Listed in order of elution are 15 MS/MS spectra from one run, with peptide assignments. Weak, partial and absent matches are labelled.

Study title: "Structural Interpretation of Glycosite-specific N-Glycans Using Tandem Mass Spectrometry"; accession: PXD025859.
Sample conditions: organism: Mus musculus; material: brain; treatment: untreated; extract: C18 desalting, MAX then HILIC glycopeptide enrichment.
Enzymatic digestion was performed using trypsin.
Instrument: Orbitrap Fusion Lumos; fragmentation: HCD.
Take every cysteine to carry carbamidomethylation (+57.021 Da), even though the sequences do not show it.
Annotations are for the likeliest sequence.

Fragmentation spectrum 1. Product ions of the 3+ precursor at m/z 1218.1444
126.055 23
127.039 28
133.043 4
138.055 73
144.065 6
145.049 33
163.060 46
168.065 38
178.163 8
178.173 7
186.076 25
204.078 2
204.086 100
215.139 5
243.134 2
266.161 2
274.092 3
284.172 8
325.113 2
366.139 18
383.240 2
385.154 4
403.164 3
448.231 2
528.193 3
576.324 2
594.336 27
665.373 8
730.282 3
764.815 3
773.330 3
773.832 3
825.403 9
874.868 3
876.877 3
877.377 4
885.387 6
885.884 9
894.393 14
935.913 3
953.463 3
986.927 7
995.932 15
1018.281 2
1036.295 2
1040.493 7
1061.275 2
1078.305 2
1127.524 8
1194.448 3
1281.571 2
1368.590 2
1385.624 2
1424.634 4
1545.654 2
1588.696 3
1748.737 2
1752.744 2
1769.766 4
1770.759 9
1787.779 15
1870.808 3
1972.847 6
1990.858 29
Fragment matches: 284.17 (y2 +HK), 383.24 (y3 +V), 594.34 (y5 +PN), 665.37 (y6 +A), 825.40 (y7 +C), 953.46 (y8 +Q), 1040.49 (y9 +S), 1127.52 (y10 +S), 1385.62 (y13 +SGN), 1545.65 (y14 +C), 773.33 (y14^2), 243.13 (b2 +EI), 403.16 (b3 +C), 1194.45 (b11), 266.16 (y2-18), 1281.57 (y12-17), 1368.59 (y13-17), 764.82 (y14-17^2), 385.15 (b3-18), 730.28 (b7-18), 215.14 (a2), 138.06 (HexNAc fragment oxonium), 144.07 (HexNAc fragment oxonium), 168.07 (HexNAc-2H2O oxonium), 186.08 (HexNAc-H2O oxonium), 204.09 (HexNAc oxonium), 366.14 (HexHexNAc oxonium), 528.19 (Hex2HexNAc oxonium), 894.39 (Y0^2), 995.93 (Y1^2), 1787.78 (Y0), 1990.86 (Y1), 448.23 (int(PNVH)), 133.04 (Imm-C(cam)), 773.83 (y14^2+i)
Top candidate: EICSGN(+1864.63)SSQCAPNVHK
Est. probability: 90%
Matched intensity: 66%
Stretches of unproven order: E1-I2, S4-N6, P12-N13, H15-K16

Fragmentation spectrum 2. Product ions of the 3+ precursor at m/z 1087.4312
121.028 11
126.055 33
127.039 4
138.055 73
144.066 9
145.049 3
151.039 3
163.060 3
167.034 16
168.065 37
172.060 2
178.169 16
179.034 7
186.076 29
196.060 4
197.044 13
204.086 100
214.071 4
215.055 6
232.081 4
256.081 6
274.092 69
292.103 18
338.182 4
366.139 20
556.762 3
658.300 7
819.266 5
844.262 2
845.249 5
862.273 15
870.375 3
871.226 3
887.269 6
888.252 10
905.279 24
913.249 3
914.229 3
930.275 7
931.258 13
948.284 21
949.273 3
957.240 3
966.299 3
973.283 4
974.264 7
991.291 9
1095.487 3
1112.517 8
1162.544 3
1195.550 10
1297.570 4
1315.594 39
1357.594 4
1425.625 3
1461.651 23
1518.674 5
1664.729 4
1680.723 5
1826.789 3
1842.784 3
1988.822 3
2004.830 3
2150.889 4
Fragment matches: 338.18 (y2 +YR), 870.38 (y7), 138.06 (HexNAc fragment oxonium), 144.07 (HexNAc fragment oxonium), 168.07 (HexNAc-2H2O oxonium), 186.08 (HexNAc-H2O oxonium), 204.09 (HexNAc oxonium), 274.09 (NeuAc-H2O oxonium), 292.10 (NeuAc oxonium), 366.14 (HexHexNAc oxonium), 556.76 (Y0^2), 658.30 (Y1^2), 1112.52 (Y0), 1315.59 (Y1), 1461.65 (Y1+Fuc), 1518.67 (Y2), 1664.73 (Y2+Fuc), 1680.72 (Y3), 1842.78 (Y4), 2004.83 (Y5)
Top candidate: KN(+2147.75)ASNMEYR
Est. probability: 90%
Matched intensity: 59%
Stretches of unproven order: K1-N2, A3-E7, Y8-R9

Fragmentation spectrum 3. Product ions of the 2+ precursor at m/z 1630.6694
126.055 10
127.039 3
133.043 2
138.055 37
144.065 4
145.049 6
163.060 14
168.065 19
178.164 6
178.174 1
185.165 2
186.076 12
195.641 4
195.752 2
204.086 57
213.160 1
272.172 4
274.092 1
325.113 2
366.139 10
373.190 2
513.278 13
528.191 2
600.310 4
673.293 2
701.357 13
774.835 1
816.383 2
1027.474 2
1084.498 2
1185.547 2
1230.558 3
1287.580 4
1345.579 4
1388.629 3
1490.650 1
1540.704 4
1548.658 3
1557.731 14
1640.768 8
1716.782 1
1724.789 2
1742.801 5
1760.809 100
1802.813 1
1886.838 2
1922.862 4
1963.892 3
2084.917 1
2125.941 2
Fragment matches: 272.17 (y2 +PR), 513.28 (y5 +PGS), 600.31 (y6 +S), 701.36 (y7 +T), 816.38 (y8 +D), 1027.47 (y10 +PN), 1084.50 (y11 +G), 1185.55 (y12 +T), 1345.58 (y13 +C), 673.29 (y13^2), 213.16 (b2 +VI), 373.19 (b3 +C), 185.17 (a2), 138.06 (HexNAc fragment oxonium), 144.07 (HexNAc fragment oxonium), 168.07 (HexNAc-2H2O oxonium), 186.08 (HexNAc-H2O oxonium), 204.09 (HexNAc oxonium), 366.14 (HexHexNAc oxonium), 528.19 (Hex2HexNAc oxonium), 1557.73 (Y0), 1760.81 (Y1), 1963.89 (Y2), 2125.94 (Y3), 133.04 (Imm-C(cam))
Top candidate: VICTGPN(+1702.58)DTSPGSPR
Est. probability: 90%
Matched intensity: 77%
Stretches of unproven order: V1-I2, P6-N7, P11-S13, P14-R15

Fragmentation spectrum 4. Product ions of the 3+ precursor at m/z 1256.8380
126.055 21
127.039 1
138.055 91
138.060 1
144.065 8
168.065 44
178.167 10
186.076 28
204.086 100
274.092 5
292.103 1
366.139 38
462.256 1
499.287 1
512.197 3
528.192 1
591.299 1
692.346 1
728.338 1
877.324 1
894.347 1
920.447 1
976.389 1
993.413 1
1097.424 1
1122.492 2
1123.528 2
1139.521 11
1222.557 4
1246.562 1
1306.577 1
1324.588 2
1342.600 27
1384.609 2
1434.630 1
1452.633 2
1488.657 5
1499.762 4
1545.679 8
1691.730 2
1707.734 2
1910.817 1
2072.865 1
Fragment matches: 462.26 (y4), 591.30 (y5 +E), 692.35 (y6 +T), 894.35 (b8), 993.41 (b9 +V), 877.32 (b8-17), 976.39 (b9-17), 138.06 (HexNAc fragment oxonium), 144.07 (HexNAc fragment oxonium), 168.07 (HexNAc-2H2O oxonium), 186.08 (HexNAc-H2O oxonium), 204.09 (HexNAc oxonium), 366.14 (HexHexNAc oxonium), 512.20 (HexHexNAcFuc oxonium), 528.19 (Hex2HexNAc oxonium), 1139.52 (Y0), 1342.60 (Y1), 1488.66 (Y1+Fuc), 1545.68 (Y2), 1691.73 (Y2+Fuc), 1707.73 (Y3)
Top candidate: GENFTETDVK with an N-glycan of about 2629 Da, composition not settled
Est. probability: 90%

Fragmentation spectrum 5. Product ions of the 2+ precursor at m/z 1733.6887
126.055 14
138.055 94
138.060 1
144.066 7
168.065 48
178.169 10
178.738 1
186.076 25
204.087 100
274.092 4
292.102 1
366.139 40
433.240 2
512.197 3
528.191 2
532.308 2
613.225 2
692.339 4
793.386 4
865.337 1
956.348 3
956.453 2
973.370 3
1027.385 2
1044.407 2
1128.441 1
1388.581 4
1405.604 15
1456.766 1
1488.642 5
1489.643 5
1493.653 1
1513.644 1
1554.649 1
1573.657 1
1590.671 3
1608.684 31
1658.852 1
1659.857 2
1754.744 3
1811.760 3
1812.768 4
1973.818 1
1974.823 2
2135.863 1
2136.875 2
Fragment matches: 433.24 (y4), 532.31 (y5 +V), 692.34 (y6 +C), 793.39 (y7 +T), 956.45 (y8 +Y), 613.23 (b5), 973.37 (b8 +TCV), 1044.41 (b9 +A), 956.35 (b8-17), 1027.39 (b9-17), 138.06 (HexNAc fragment oxonium), 144.07 (HexNAc fragment oxonium), 168.07 (HexNAc-2H2O oxonium), 186.08 (HexNAc-H2O oxonium), 204.09 (HexNAc oxonium), 366.14 (HexHexNAc oxonium), 512.20 (HexHexNAcFuc oxonium), 528.19 (Hex2HexNAc oxonium), 1405.60 (Y0), 1608.68 (Y1), 1754.74 (Y1+Fuc), 1811.76 (Y2), 1973.82 (Y3), 2135.86 (Y4), 1812.77 (Y2+i), 1974.82 (Y3+i), 2136.88 (Y4+i)
Top candidate: DYGNYTCVATNK with an N-glycan of about 2061 Da, composition not settled
Est. probability: 90%

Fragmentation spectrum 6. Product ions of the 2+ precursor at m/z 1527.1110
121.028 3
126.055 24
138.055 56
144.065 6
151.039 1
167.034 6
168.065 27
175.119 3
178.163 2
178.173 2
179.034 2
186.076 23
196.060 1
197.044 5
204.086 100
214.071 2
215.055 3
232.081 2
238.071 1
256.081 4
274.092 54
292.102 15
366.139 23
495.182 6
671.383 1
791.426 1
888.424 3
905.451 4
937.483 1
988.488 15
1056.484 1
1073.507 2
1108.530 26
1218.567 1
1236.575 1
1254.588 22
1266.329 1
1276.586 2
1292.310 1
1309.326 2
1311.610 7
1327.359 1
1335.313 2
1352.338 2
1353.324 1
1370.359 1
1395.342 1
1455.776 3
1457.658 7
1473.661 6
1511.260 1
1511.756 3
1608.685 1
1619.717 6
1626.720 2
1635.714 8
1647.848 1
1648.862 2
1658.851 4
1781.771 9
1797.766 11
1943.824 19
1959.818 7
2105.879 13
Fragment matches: nothing assigned
Top candidate: no confident match

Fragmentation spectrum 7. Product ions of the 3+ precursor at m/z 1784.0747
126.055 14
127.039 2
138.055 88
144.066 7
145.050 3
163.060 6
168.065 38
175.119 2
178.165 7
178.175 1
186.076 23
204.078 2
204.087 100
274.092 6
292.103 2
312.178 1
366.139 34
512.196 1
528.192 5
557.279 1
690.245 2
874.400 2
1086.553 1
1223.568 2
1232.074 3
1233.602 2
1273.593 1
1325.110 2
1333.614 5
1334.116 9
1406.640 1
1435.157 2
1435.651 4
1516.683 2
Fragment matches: nothing assigned
Top candidate: none found

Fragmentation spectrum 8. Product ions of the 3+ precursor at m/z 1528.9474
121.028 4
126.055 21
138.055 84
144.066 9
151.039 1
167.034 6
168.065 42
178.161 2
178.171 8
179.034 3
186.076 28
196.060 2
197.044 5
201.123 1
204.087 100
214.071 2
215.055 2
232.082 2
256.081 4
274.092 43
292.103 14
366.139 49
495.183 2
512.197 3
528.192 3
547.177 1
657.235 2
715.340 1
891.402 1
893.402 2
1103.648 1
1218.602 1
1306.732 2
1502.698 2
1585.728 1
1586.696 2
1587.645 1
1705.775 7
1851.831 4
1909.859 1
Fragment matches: nothing assigned
Top candidate: no reliable match

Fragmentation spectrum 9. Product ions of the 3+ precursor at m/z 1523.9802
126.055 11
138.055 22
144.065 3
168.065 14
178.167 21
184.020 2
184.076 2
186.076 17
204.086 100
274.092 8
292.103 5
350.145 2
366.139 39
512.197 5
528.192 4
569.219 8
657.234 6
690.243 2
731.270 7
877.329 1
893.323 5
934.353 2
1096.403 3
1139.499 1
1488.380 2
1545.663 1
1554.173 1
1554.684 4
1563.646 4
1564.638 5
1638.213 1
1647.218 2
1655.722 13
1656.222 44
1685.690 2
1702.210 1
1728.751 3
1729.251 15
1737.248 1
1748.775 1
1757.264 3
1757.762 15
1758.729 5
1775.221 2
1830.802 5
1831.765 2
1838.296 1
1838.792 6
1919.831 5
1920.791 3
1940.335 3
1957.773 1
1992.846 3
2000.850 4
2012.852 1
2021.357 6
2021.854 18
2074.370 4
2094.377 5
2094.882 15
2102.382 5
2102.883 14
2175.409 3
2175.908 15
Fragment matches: nothing assigned
Top candidate: none found

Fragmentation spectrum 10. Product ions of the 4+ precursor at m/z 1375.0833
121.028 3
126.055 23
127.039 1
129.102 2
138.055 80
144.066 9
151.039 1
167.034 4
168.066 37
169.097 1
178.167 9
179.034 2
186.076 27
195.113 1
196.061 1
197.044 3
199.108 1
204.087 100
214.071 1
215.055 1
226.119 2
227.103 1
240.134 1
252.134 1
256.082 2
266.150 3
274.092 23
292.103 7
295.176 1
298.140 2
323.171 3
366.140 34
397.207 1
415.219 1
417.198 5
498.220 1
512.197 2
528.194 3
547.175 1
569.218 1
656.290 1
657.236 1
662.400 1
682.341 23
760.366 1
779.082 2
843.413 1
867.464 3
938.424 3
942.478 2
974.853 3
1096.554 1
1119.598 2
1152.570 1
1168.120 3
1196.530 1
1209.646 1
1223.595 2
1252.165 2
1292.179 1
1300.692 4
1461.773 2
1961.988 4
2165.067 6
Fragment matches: nothing assigned
Top candidate: unassigned

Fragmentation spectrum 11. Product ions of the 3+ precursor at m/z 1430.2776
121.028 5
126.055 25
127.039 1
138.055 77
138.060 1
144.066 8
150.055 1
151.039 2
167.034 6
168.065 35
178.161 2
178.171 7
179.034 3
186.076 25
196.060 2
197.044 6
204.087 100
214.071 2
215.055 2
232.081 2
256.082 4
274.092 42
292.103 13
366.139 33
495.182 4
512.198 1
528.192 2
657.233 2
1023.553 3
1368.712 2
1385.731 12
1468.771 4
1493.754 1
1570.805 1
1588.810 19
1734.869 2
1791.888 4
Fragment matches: nothing assigned
Top candidate: none found

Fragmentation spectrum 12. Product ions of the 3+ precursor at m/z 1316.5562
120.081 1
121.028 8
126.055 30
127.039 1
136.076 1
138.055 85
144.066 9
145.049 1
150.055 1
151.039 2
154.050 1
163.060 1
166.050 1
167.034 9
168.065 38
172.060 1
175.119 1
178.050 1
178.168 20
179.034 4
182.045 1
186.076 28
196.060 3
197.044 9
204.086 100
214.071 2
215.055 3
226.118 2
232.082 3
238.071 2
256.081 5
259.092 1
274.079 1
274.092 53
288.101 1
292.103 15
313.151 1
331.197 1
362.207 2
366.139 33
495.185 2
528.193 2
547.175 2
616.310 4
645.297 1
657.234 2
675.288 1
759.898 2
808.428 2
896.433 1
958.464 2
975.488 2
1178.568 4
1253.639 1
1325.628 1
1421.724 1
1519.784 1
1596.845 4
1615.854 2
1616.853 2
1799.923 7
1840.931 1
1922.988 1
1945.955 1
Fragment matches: 331.20 (y3 +PSK), 975.49 (y9), 362.21 (b3 +TLF), 958.46 (y9-17), 138.06 (HexNAc fragment oxonium), 144.07 (HexNAc fragment oxonium), 168.07 (HexNAc-2H2O oxonium), 186.08 (HexNAc-H2O oxonium), 204.09 (HexNAc oxonium), 274.09 (NeuAc-H2O oxonium), 292.10 (NeuAc oxonium), 366.14 (HexHexNAc oxonium), 528.19 (Hex2HexNAc oxonium), 657.23 (HexHexNAcNeuAc oxonium), 1596.85 (Y0), 1799.92 (Y1), 1945.96 (Y1+Fuc), 645.30 (int(PNQTGF)), 120.08 (Imm-F)
Top candidate: TLFLFPN(+2350.83)QTGFPSK
Est. probability: 90%
Matched intensity: 72%
Stretches of unproven order: T1-F3, L4-F5, P6-F11, P12-K14

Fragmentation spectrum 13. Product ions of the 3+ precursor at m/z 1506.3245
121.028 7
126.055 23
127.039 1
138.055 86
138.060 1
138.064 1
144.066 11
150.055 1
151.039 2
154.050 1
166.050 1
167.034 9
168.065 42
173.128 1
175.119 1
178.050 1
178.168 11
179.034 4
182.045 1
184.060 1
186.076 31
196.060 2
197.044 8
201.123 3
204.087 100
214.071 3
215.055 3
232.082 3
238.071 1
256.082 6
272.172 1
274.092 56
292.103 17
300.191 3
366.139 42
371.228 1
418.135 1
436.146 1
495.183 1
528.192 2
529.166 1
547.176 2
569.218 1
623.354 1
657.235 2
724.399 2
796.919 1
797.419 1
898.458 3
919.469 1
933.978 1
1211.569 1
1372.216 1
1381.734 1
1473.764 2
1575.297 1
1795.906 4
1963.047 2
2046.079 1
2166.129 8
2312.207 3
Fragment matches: 175.12 (y1 +R), 623.35 (y5), 724.40 (y6 +T), 796.92 (y15^2), 201.12 (b2 +TV), 300.19 (b3 +V), 371.23 (b4 +A), 173.13 (a2), 138.06 (HexNAc fragment oxonium), 144.07 (HexNAc fragment oxonium), 168.07 (HexNAc-2H2O oxonium), 186.08 (HexNAc-H2O oxonium), 204.09 (HexNAc oxonium), 274.09 (NeuAc-H2O oxonium), 292.10 (NeuAc oxonium), 366.14 (HexHexNAc oxonium), 528.19 (Hex2HexNAc oxonium), 657.24 (HexHexNAcNeuAc oxonium), 1963.05 (Y0), 2166.13 (Y1), 797.42 (y15^2+i)
Top candidate: TVVAPSTEGGLN(+2553.91)LTSTFLR
Est. probability: 90%
Matched intensity: 77%
Stretches of unproven order: T1-V2, P5-L13, S15-L18

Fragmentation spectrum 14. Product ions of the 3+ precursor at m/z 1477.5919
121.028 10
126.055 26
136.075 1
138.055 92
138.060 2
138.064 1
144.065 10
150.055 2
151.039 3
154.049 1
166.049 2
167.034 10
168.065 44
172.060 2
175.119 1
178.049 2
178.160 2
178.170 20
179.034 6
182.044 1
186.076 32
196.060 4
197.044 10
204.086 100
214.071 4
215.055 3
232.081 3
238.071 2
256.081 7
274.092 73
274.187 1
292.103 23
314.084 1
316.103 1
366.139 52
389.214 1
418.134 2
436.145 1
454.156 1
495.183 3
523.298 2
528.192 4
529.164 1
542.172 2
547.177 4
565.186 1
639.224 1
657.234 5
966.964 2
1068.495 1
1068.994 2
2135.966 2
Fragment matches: nothing assigned
Top candidate: no peptide assigned

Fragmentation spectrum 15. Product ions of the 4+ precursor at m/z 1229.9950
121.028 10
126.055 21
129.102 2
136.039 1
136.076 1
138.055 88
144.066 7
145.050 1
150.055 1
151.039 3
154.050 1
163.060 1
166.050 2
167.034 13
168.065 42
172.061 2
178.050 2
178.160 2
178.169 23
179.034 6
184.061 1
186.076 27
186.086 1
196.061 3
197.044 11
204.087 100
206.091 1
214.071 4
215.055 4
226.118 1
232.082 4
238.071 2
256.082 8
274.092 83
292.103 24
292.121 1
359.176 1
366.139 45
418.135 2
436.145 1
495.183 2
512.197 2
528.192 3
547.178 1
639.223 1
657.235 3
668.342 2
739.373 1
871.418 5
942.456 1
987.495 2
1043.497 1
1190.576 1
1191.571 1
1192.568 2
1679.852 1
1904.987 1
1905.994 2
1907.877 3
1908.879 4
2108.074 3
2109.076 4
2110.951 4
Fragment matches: 668.34 (y5), 739.37 (y6 +A), 987.50 (y8 +FT), 129.10 (y1-18), 138.06 (HexNAc fragment oxonium), 144.07 (HexNAc fragment oxonium), 168.07 (HexNAc-2H2O oxonium), 186.08 (HexNAc-H2O oxonium), 204.09 (HexNAc oxonium), 274.09 (NeuAc-H2O oxonium), 292.10 (NeuAc oxonium), 366.14 (HexHexNAc oxonium), 512.20 (HexHexNAcFuc oxonium), 528.19 (Hex2HexNAc oxonium), 657.24 (HexHexNAcNeuAc oxonium), 1907.88 (Y0), 2110.95 (Y1), 136.08 (Imm-Y), 1908.88 (Y0+i)
Top candidate: SLDNDNYVFTAPYFN(+3007.06)K with an M+2 precursor
Est. probability: 90%
Matched intensity: 73%
Stretches of unproven order: S1-V8, F9-T10, P12-K16